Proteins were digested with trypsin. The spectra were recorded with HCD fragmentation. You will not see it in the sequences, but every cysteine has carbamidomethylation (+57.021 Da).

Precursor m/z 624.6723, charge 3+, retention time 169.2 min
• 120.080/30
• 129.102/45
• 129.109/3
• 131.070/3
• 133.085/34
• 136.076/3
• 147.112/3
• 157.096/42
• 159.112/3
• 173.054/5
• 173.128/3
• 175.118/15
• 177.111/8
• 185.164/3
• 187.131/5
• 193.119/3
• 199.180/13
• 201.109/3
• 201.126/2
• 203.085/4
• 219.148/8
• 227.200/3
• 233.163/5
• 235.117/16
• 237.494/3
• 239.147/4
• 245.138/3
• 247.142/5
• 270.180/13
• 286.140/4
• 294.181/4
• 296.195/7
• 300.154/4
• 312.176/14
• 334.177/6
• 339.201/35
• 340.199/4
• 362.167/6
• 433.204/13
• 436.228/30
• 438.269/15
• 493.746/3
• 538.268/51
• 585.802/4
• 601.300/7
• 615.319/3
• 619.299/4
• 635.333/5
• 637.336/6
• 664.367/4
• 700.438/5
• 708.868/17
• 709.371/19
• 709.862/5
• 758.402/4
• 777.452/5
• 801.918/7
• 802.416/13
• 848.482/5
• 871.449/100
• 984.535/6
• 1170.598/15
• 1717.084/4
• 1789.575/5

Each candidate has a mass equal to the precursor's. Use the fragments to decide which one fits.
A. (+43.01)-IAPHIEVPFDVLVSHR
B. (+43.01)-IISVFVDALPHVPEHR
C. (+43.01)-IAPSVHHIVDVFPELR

B, which is (+43.01)-IISVFVDALPHVPEHR. Matching the b and y ions to the spectrum gives 3 for A, 15 for B and 2 for C.

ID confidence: near certain
Fragment assignments: 175.118 is y1, 312.176 is y2, 538.268 is y4, 637.336 is y5, 871.449 is y7, 436.228 is y7++, 984.535 is y8, 1170.598 is y10, 585.802 is y10++, 635.333 is y11++, 708.868 is y12++, 758.402 is y13++, 801.918 is y14++, 157.096 is b1, 270.180 is b2, 339.201 is b3-H2O, 438.269 is b4-H2O, 129.102 is a1, 219.148 is int(VF-CO), 235.117 is int(PH), 247.142 is int(VF), 286.140 is int(VDA), 300.154 is int(DAL), 334.177 is int(SVF), 362.167 is int(FVD), 433.204 is int(FVDA), 120.080 is immonium F, 709.371 is y12++ M+1, 802.416 is y14++ M+1